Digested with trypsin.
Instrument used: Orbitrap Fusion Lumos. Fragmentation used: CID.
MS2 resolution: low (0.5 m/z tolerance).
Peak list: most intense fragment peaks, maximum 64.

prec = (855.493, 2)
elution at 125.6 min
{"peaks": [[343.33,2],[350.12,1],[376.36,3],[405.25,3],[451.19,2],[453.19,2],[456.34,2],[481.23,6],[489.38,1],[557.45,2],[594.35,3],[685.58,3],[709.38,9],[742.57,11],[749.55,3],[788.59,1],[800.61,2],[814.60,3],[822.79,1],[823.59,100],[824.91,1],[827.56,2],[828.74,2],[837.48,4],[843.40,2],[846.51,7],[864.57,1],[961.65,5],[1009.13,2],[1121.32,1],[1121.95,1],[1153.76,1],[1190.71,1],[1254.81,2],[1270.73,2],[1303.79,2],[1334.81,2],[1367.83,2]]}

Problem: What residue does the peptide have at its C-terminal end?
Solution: Residue: lysine (K).

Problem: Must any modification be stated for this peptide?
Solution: Yes, it carries a TMT 6/10/11-plex tag on the N-terminus, oxidation on M8 and a TMT 6/10/11-plex tag on K11.

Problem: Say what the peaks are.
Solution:
- 343.33: b(1)
- 376.36: y(1)
- 557.45: b(3)
- 749.55: y(4)
- 1334.81: b(10)
- 1367.83: y(10)

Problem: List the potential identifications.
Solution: [TMT6plex]-ILTSSDDM[Oxidation]LIK[TMT6plex], confident, 99%

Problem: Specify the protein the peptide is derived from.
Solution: Coatomer subunit beta' (COPB2, P35606), residues 114 to 124.

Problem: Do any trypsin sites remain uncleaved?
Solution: Missed cleavages: none.

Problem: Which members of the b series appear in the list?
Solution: b1, b3 and b10.